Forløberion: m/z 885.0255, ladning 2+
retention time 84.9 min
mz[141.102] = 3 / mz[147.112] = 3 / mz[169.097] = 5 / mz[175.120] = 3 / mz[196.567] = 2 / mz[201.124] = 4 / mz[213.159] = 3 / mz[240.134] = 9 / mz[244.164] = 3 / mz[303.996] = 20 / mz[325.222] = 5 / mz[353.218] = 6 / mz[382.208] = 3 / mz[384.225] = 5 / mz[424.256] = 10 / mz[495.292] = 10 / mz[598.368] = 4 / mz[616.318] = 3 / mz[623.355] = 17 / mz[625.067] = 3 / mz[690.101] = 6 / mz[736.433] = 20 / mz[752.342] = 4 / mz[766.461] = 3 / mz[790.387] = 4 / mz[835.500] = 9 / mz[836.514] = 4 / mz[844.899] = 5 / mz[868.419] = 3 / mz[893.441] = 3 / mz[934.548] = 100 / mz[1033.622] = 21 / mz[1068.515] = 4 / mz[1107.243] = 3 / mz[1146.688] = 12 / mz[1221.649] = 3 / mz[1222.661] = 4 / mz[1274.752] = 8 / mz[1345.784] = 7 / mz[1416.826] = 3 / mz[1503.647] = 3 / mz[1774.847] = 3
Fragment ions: a2 (141.102), b2 (169.097), y1 (175.120), internal LV (213.159), b3 (240.134), a4 (325.222), b4 (353.218), internal LAAQ (384.225), b5 (424.256), b6 (495.292), y6 (598.368), b7 (623.355), b8 (736.433), y8 (766.461), b9 (835.500), y10 (934.548), y11 (1033.622), y12 (1146.688), y13 (1274.752), y14 (1345.784), y15 (1416.826)
Best candidate: PAALAAQLVPAPAPAAALR
ID confidence: high
Other possibilities: n/a
Theoretical neutral mass: 1768.0359 Da; Matched intensity: 75%; Backbone bonds with an ion: 11 of 18

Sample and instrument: The sample was taken from Bos taurus. Sample details: material: hypothalamic arcuate nucleus. Proteins were cut into peptides with trypsin. The instrument in this experiment was Q Exactive HF; ions were fragmented by HCD.